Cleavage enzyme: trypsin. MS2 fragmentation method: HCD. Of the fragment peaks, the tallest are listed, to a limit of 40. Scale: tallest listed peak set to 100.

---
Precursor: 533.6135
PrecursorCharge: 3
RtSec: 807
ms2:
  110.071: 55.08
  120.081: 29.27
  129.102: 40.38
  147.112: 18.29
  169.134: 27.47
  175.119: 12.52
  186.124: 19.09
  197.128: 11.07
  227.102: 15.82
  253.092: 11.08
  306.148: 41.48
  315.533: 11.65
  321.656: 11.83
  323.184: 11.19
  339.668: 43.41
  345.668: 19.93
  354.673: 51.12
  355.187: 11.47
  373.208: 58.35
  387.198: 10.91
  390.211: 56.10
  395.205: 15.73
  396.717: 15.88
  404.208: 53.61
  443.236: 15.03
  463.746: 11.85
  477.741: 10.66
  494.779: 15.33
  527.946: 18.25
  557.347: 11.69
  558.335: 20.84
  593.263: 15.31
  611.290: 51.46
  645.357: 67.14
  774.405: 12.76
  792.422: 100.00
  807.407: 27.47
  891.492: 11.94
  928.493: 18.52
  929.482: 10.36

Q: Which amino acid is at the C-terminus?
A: K, that is, lysine.

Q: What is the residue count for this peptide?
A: It has 14 residues.

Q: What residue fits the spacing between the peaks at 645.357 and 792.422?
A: The residue matching the gap of 147.065 is phenylalanine (F), residue mass 147.068.

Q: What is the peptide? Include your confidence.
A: TERHSPVFSGKPEK
Conf.: 0.99
Also possible: -

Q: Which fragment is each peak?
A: 110.071 is imm. H | 120.081 is imm. F | 129.102 is y1-18 | 147.112 is y1 | 169.134 is internal PV-28 | 186.124 is internal GK | 197.128 is internal PV | 227.102 is internal PE | 306.148 is b5^2 | 323.184 is y6^2 | 345.668 is b6-18^2 | 354.673 is b6^2 | 373.208 is y3 | 387.198 is b3 | 395.205 is b7-18^2 | 396.717 is y7^2 | 404.208 is b7^2 | 477.741 is b8^2 | 494.779 is y9^2 | 527.946 is precursor-17^3 | 611.290 is b5 | 645.357 is y6 | 774.405 is y7-18 | 792.422 is y7 | 807.407 is b7 | 891.492 is y8

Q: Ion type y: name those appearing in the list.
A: y1, y3, y6, y7, y8 and y9.

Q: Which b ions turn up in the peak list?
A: b3, b5, b6, b7 and b8.

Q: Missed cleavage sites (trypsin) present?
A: 1, C-terminal to R3.

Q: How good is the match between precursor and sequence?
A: -1.6 ppm, based on a calculated m/z of 533.6144.